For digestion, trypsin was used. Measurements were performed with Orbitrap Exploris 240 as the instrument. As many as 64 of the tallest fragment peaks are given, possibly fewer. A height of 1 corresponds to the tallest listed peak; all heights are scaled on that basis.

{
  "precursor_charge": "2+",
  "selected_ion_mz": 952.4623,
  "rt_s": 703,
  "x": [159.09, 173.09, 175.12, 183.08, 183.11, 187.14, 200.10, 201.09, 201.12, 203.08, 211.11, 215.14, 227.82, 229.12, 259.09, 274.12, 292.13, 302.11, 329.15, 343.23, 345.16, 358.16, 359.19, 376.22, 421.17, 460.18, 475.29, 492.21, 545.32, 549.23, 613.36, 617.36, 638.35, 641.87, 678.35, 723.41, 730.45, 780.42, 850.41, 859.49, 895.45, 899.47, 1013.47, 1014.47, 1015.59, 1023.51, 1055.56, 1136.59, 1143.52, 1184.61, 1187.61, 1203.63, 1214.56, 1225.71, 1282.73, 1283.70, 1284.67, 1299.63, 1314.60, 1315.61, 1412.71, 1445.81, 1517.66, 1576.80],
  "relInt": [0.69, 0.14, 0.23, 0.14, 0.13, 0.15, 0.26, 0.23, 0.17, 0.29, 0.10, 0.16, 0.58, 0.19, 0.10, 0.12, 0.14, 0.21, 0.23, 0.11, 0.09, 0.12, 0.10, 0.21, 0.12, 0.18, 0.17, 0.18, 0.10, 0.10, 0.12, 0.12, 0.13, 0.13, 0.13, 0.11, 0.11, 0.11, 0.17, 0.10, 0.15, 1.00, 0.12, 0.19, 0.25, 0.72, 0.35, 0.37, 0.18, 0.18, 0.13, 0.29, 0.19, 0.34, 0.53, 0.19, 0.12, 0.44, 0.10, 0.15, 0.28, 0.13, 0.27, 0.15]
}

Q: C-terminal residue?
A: The residue is arginine (R).

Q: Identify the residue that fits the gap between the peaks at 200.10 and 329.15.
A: The step is 129.05; glutamate (E) has residue mass 129.04 and matches it.

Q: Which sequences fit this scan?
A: AQEYIDEGVPQELAWR
Posterior probability: 0.99
Next best: n/a

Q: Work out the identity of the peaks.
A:
* 159.09 = W immonium
* 175.12 = y1
* 183.08 = b2-NH3
* 200.10 = b2
* 329.15 = b3
* 358.16 = internal IDE
* 421.17 = internal QEY
* 492.21 = b4
* 545.32 = y4
* 899.47 = y7
* 1055.56 = y9
* 1184.61 = y10
* 1299.63 = y11
* 1412.71 = y12
Further peaks fit a co-eluting peptide: WSISDTAEYGDYVSGPR (2+, m/z 951.93): b2 274.12, y6 678.35, y8 850.41, y9 1013.47, y12 1314.60